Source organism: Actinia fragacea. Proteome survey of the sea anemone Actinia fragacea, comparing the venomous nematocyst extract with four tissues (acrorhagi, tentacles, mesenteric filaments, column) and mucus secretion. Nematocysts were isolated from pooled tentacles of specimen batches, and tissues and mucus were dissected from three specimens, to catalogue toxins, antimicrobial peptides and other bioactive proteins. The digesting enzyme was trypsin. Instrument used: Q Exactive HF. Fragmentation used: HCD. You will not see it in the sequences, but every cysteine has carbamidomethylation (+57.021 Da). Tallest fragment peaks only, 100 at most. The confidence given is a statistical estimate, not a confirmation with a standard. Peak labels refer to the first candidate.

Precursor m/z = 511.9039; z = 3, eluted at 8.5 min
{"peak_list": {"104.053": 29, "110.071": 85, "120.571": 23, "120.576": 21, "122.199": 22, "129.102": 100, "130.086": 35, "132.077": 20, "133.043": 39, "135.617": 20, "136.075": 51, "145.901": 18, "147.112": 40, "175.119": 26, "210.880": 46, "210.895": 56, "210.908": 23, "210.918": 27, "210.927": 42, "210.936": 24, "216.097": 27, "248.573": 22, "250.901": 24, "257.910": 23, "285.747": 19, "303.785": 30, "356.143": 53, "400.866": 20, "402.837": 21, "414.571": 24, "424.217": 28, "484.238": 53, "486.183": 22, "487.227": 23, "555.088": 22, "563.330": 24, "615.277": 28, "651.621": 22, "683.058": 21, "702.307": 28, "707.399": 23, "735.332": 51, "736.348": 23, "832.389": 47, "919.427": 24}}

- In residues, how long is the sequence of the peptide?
  13 residues in total.

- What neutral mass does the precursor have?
  The calculation (m/z − 1.00728) × 3 returns 1532.690 Da.

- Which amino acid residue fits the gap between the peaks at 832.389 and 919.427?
  The distance between the peaks is 87.038, which fits the residue mass of serine (S), 87.032.

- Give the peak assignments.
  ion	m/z
immonium M	104.053
immonium H	110.071
y1-18	129.102
y1-17	130.086
immonium Y	136.075
y1	147.112
internal PEE	356.143
y3	424.217
b4	484.238
b5	615.277
b6	702.307
y6	735.332
y7	832.389
y8	919.427

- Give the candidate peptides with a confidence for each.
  {"KPEEMSPSSHNYK": "99%"}